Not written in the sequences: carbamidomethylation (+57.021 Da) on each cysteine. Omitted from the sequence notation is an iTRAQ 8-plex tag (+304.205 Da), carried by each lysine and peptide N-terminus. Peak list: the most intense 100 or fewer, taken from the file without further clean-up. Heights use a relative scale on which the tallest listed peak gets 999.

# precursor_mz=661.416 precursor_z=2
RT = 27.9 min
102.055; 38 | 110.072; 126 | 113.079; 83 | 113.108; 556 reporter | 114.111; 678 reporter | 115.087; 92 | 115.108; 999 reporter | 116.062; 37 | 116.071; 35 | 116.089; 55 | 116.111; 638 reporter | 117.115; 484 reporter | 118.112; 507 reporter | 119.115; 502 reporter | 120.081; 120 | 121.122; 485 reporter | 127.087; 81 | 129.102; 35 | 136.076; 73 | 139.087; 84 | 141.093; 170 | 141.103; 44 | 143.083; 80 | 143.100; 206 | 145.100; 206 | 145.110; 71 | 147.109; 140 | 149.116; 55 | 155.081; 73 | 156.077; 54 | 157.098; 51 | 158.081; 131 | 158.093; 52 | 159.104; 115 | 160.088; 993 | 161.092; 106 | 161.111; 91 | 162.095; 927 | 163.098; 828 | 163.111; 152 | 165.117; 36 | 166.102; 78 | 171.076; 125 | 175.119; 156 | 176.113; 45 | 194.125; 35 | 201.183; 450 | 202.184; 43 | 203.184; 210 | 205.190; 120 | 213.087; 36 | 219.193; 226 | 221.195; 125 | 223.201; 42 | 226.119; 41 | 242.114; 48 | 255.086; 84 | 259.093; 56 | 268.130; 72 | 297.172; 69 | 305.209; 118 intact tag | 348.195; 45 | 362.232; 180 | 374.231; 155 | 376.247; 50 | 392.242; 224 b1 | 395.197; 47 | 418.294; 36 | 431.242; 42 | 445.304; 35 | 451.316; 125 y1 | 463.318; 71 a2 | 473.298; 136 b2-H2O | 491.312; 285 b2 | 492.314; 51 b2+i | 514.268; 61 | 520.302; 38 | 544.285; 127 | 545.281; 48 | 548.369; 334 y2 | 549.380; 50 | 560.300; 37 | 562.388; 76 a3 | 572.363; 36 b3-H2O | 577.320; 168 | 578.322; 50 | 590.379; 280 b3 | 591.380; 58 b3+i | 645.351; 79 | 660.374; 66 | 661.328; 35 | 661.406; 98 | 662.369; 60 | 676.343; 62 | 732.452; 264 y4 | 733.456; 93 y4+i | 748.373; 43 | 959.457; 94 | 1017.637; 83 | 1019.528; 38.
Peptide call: SVVPSPK (0.90)
Modified residues: only the fixed ones | Intensity explained: 43% | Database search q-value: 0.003 | Specificity: one end was not made by the enzyme | Order taken from the database: P4-S5

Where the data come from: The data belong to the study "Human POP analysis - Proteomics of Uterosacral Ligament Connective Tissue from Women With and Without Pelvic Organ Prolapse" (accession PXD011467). Sample species: Homo sapiens. The sample was digested using trypsin. The instrument in this experiment was Q Exactive.